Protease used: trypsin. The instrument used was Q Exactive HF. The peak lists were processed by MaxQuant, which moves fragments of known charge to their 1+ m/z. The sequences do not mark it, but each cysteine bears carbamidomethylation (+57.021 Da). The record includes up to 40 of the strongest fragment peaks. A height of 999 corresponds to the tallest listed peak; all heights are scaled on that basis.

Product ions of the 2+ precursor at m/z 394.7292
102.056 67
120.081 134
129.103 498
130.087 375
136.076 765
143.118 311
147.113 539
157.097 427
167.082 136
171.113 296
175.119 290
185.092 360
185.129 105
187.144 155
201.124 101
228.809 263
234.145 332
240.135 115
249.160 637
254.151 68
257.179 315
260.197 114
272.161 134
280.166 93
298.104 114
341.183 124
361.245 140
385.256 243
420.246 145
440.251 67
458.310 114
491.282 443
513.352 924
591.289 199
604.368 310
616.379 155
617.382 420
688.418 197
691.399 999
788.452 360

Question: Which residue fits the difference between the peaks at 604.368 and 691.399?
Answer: That is a gap of 87.031, so it matches serine (S) (residue mass 87.032).

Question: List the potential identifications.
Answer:
* PSLASVSK (0.99)

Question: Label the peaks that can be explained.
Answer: 129.103 y1-H2O, 130.087 y1-NH3, 147.113 y1, 157.097 a2, 167.082 b2-H2O, 185.092 b2, 234.145 y2, 254.151 int. SLA-H2O, 272.161 int. SLA, 280.166 b3-H2O, 420.246 y4, 491.282 y5, 604.368 y6, 691.399 y7, 788.452 precursor

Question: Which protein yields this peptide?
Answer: Ribosomal RNA-processing protein 8 (Rrp8, Q9DB85), residues 80 to 87.

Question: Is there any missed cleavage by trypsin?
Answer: None.